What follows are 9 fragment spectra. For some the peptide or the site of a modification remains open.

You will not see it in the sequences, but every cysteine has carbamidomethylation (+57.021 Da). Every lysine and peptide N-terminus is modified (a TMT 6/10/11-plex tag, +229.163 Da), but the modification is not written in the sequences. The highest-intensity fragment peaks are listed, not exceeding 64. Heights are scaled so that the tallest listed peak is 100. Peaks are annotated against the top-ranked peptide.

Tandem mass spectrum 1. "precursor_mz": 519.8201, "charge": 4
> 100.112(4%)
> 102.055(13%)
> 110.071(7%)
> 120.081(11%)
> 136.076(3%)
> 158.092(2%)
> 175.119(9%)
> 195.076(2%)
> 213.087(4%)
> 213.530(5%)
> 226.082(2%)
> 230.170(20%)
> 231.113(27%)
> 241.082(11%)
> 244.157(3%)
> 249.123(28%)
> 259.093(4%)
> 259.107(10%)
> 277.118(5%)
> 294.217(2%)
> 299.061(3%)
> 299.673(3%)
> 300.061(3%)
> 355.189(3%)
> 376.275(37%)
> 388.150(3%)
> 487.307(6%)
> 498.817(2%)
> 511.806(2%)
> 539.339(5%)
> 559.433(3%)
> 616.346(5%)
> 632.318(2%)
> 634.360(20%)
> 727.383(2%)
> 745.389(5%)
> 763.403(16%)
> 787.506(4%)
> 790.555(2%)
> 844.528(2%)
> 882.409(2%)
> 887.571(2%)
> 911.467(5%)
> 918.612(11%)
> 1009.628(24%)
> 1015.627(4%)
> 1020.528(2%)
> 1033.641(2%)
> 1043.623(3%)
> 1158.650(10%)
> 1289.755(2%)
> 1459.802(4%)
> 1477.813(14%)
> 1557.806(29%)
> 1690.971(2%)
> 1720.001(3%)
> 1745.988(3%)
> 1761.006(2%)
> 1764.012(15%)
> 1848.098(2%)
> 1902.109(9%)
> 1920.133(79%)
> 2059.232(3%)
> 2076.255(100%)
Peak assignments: -
ID: no reliable match

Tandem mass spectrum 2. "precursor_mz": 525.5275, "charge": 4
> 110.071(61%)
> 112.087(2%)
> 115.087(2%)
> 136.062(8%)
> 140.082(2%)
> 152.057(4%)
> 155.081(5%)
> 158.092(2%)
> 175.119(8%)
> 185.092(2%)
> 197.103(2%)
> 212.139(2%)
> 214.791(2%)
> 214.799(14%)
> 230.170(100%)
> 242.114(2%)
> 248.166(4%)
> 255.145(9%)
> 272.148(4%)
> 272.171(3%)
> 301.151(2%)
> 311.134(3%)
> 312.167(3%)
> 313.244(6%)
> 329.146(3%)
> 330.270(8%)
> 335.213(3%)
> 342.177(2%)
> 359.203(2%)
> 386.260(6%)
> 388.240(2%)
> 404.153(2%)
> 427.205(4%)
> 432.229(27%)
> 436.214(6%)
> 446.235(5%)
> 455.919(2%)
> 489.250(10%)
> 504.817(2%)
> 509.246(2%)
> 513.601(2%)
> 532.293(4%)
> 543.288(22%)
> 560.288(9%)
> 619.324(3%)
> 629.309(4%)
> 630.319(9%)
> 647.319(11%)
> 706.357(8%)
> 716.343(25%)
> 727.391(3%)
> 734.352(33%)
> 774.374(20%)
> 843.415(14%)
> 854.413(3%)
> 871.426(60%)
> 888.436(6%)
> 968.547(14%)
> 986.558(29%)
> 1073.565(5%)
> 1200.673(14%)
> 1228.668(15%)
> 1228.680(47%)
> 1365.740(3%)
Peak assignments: -
ID: no confident match

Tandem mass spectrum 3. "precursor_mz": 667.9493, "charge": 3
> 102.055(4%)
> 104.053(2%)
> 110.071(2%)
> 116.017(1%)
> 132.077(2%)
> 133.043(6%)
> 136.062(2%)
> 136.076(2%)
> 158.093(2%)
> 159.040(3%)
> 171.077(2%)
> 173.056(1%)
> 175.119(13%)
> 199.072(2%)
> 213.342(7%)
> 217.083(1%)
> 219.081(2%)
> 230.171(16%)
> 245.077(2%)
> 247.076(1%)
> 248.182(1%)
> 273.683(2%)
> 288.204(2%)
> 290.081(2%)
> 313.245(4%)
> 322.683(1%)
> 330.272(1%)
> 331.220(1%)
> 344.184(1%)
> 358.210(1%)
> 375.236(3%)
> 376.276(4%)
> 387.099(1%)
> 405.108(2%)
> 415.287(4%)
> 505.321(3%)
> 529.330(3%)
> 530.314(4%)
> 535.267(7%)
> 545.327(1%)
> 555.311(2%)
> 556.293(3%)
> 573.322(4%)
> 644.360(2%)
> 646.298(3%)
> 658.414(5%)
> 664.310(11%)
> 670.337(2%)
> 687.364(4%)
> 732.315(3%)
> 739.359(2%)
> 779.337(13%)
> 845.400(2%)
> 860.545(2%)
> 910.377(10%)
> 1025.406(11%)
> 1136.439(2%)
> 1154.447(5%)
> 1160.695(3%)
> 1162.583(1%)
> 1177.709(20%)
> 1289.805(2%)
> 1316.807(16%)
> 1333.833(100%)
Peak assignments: -
ID: unknown

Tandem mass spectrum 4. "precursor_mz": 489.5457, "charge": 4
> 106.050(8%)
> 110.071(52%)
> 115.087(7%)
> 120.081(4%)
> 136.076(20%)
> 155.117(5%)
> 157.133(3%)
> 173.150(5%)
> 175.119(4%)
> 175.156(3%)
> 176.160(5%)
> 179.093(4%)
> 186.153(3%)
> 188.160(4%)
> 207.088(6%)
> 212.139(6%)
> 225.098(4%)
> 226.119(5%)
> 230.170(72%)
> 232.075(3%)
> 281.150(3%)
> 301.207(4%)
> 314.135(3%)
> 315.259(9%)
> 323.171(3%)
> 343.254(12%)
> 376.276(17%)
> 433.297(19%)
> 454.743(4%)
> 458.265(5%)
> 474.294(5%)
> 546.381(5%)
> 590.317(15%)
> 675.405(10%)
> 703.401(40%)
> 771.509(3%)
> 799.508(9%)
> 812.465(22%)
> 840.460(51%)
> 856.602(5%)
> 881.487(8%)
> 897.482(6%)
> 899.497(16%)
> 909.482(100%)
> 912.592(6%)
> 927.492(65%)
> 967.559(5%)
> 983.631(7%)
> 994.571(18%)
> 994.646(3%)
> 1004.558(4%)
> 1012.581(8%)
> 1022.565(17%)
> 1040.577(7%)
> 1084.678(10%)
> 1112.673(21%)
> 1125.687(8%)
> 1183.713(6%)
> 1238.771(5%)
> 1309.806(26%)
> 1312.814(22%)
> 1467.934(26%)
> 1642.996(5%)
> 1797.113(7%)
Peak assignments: -
ID: not identified

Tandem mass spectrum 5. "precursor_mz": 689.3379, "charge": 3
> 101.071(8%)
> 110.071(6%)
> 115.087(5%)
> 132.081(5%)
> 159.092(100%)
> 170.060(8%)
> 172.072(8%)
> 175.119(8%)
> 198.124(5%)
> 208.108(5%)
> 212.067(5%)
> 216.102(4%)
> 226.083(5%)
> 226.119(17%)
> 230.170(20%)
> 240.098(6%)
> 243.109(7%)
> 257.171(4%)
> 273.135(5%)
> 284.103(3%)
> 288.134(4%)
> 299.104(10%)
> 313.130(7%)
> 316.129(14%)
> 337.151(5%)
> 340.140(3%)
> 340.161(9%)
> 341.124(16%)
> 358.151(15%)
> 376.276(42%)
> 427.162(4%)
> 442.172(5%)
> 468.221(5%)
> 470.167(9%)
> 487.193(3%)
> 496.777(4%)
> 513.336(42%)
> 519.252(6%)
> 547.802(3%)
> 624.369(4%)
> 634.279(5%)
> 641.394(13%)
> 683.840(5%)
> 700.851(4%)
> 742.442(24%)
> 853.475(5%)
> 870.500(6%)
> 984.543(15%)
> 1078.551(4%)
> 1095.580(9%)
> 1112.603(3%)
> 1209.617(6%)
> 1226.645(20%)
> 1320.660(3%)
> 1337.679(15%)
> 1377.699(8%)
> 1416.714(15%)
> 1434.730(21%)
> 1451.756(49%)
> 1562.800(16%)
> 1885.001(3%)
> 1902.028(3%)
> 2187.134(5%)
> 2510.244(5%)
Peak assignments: -
ID: no peptide assigned

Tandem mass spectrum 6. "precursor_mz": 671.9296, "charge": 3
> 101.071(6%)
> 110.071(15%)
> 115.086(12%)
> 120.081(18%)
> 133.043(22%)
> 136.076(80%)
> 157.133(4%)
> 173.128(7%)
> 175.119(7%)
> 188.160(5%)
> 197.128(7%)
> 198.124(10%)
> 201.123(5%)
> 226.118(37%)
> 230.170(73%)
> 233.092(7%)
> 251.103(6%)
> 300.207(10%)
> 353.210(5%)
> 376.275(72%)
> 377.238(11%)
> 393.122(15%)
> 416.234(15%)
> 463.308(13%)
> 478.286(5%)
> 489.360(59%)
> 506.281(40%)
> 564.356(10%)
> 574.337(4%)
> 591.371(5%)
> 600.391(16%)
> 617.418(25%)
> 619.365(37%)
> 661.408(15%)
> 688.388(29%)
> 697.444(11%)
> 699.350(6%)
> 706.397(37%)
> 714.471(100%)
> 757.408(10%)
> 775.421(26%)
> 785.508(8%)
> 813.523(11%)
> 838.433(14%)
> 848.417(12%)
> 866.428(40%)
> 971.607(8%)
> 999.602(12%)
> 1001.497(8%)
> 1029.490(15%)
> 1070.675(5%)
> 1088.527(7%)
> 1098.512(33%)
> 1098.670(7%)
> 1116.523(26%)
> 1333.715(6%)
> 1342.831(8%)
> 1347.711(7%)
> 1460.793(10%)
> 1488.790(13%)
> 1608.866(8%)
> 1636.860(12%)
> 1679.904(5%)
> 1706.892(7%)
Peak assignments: -
ID: none found

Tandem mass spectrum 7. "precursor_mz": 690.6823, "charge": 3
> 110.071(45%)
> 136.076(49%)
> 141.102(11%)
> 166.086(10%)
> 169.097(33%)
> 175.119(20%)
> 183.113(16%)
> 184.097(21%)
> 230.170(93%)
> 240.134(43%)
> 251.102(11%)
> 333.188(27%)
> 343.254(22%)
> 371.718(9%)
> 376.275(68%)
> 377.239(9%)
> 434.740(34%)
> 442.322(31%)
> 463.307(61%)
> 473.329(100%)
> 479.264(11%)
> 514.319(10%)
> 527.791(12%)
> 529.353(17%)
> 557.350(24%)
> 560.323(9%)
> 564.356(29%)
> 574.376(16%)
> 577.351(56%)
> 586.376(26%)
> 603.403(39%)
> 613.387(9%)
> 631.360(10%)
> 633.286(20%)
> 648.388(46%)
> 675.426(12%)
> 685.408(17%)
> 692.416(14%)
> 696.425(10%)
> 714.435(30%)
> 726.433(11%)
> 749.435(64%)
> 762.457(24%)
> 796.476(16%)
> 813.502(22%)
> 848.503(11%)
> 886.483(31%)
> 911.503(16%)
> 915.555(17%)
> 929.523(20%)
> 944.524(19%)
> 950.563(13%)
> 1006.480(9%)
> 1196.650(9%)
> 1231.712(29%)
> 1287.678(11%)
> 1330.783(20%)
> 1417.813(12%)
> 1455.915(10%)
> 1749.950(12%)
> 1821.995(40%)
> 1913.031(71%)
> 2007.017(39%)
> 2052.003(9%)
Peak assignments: {"136.076": "Y immonium", "230.170": "intact tag", "343.254": "b1", "376.275": "y1", "442.322": "b2", "685.408": "b4"}
ID: IVENGSEQGSYDADK
Estimated probability: 35%
Could also be: -

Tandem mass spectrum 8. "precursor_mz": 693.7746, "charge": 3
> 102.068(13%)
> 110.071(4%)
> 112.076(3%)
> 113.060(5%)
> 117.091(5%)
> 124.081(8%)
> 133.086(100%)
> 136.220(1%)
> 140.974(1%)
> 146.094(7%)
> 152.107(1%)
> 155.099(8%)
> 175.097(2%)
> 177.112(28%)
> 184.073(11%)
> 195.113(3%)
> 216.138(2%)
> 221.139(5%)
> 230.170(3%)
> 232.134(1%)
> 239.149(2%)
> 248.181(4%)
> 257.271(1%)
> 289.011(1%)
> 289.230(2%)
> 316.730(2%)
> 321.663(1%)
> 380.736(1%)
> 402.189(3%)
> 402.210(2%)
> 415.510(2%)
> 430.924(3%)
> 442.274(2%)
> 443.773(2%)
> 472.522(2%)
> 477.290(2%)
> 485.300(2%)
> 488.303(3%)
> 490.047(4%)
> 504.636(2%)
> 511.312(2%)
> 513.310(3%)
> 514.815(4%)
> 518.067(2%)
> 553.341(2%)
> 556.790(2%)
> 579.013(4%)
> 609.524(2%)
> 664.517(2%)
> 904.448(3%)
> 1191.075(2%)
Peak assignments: -
ID: none found

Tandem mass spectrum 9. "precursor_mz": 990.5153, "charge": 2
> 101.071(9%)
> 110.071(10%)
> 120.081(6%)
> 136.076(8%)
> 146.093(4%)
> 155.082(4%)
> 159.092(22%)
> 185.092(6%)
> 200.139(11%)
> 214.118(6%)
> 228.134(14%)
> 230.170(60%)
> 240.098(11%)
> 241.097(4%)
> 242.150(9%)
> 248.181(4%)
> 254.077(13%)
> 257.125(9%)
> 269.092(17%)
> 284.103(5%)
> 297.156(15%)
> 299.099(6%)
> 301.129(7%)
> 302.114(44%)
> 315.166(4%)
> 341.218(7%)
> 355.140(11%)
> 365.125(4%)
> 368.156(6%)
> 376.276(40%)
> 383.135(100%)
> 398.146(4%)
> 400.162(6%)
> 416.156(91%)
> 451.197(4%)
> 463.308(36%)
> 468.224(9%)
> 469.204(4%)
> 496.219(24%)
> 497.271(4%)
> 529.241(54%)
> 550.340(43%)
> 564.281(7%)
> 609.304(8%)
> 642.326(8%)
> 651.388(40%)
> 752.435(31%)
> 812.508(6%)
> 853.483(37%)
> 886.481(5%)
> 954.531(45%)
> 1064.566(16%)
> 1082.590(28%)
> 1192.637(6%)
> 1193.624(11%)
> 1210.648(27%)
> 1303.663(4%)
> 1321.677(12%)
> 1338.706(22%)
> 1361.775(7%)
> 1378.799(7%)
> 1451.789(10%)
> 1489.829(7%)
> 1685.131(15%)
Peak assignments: -
ID: none found

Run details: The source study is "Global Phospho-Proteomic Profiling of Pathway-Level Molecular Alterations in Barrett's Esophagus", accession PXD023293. Sample organism: Homo sapiens. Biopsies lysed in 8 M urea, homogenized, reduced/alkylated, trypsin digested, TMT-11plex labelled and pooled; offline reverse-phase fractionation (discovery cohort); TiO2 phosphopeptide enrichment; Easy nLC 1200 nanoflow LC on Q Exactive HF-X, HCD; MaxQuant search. The proteins underwent trypsin digestion. MS instrument: Q Exactive HF-X. These are deconvoluted peaks, so an ion of higher charge, the precursor included, can appear at its 1+ m/z.